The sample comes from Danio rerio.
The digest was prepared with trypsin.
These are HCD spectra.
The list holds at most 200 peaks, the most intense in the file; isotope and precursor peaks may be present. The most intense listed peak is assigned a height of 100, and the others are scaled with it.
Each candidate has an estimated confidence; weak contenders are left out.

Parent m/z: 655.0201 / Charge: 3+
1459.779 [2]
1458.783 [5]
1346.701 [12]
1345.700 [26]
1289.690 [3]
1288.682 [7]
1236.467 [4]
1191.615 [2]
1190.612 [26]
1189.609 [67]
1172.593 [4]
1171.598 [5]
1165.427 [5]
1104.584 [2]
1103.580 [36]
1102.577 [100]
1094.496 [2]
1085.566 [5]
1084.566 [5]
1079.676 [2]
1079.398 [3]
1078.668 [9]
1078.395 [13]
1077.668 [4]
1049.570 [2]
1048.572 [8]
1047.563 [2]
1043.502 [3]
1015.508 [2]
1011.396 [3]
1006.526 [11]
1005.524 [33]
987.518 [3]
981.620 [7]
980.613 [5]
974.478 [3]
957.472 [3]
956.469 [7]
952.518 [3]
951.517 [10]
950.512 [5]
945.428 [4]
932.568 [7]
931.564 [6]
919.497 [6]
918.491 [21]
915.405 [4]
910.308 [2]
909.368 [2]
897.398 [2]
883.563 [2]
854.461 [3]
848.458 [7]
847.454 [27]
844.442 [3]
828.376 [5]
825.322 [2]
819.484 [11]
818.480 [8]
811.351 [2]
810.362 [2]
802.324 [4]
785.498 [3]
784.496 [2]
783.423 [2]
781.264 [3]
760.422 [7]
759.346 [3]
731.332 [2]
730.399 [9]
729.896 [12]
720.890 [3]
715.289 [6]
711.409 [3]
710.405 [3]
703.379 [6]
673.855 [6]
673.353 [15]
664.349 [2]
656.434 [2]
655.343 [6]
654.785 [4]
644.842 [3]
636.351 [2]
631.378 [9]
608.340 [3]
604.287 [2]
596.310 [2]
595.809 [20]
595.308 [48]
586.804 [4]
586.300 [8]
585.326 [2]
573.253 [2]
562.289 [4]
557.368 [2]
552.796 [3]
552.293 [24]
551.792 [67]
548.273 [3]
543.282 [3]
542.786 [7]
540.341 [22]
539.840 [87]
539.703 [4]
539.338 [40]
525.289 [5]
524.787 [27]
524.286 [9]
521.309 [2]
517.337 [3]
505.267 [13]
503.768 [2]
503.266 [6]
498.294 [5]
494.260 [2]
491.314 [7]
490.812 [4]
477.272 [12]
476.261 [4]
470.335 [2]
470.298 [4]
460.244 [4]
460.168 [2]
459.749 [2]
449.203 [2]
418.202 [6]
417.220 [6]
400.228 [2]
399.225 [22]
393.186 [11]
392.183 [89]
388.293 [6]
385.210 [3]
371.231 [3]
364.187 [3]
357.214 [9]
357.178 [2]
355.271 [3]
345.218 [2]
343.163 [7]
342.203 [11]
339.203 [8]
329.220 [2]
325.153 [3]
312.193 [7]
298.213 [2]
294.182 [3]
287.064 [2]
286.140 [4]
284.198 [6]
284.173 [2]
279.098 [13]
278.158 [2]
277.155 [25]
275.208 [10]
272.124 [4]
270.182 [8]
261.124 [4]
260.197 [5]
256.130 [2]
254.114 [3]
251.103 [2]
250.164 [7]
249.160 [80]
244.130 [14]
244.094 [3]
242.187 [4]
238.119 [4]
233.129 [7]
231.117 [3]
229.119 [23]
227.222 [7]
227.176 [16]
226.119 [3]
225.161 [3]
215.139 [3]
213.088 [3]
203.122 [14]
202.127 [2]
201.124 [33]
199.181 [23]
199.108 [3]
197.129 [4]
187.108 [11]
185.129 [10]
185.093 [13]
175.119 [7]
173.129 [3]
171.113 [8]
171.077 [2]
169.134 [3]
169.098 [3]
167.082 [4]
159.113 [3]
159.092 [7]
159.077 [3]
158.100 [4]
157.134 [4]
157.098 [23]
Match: LYDLLGVSPSASENELKK
ID confidence: 50%
Also possible: LYDILGVSPSASENELKK, 50%
Precursor neutral mass: 1962.038 Da
Peak annotations under the best match:
y2	275.21
y3	388.29
y4	517.34
y5	631.38
y6	760.42
y7	847.45
y8	918.49
y8++	459.75
y9	1005.52
y9++	503.27
y10	1102.58
y10++	551.79
y11	1189.61
y11++	595.31
y12	1288.68
y12++	644.84
y13	1345.70
y13++	673.35
y14	1458.78
y14++	729.90
b2	277.16
b3	392.18
b4	505.27
y9-H2O	987.52
y9-H2O++	494.26
y10-H2O	1084.57
y10-H2O++	542.79
y11-H2O	1171.60
y11-H2O++	586.30
y13-H2O++	664.35
y14-H2O++	720.89
a2	249.16
a3	364.19
a4	477.27
int. GV	157.10
int. SA	159.08
int. VS-CO	159.11
int. SP-H2O	167.08
int. VS-H2O	169.10
int. LG	171.11
int. SP	185.09
int. VS	187.11
int. LL-CO	199.18
int. DL-CO	201.12
int. GVS-H2O	226.12
int. LL	227.18
int. DL	229.12
int. PSA-H2O	238.12
int. LK	242.19
int. EN	244.09
int. GVS	244.13
int. YD-CO	251.10
int. SPS-H2O	254.11
int. PSA	256.13
int. LGV	270.18
int. SPS	272.12
int. YD	279.10
int. LLG	284.20
int. DLL	342.20
int. SPSA	343.16
int. NEL	357.18
int. LGVS	357.21
int. ELK	371.23
int. DLLG	399.23
int. SENE	460.17
int. GV iso1	158.10
int. DL-CO iso1	202.13
a2 iso1	250.16
b2 iso1	278.16
b3 iso1	393.19
int. DLLG iso1	400.23
y9++ iso1	503.77
y10++ iso1	552.29
y10++ iso2	552.80
y11-H2O++ iso1	586.80
y11++ iso1	595.81
y11++ iso2	596.31
y13++ iso1	673.86
y14++ iso1	730.40
y7 iso1	848.46
y8 iso1	919.50
y9 iso1	1006.53
y10-H2O iso1	1085.57
y10 iso1	1103.58
y10 iso2	1104.58
y11-H2O iso1	1172.59
y11 iso1	1190.61
y11 iso2	1191.62
y12 iso1	1289.69
y13 iso1	1346.70
y14 iso1	1459.78